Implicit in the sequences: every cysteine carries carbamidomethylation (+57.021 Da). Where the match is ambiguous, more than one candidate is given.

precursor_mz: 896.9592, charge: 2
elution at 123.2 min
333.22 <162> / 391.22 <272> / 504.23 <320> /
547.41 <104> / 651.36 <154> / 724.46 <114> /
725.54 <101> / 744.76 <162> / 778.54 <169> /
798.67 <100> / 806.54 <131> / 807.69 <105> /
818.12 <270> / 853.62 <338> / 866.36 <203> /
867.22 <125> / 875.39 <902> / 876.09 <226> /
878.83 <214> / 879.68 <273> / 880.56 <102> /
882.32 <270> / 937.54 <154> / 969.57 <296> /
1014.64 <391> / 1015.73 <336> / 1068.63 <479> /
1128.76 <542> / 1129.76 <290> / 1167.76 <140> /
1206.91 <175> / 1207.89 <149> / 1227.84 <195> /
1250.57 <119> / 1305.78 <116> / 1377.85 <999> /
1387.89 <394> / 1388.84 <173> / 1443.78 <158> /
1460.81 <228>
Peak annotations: 333.22 (y2); 547.41 (y4); 969.57 (y8); 1068.63 (y9); 1167.76 (y10); 1377.85 (y12); 818.12 (y14^2); 1460.81 (b13); 1443.78 (b13-17); 806.54 (y7 or b7-18)
Best candidate: [Carbamyl]-DKEPLVVYATSVDWK
P(correct): 80%
Not ruled out: something unlisted 20%
Precursor neutral mass: 1791.904 Da

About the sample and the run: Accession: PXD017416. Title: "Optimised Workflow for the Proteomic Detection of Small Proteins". Organism(s): Bacillus subtilis subsp. subtilis str. 168. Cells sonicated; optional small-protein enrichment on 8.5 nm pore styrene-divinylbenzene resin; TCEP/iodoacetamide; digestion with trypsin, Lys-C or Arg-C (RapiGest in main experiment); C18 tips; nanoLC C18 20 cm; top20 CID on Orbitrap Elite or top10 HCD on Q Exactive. Sample details: strain: 168 trp+; material: cells; extract: Lys-C digest; method: LTQ Orbitrap Elite, CID. The digestion used trypsin. For these spectra the fragmentation method was CID. Low-resolution MS/MS; allow 0.5 m/z on fragment masses.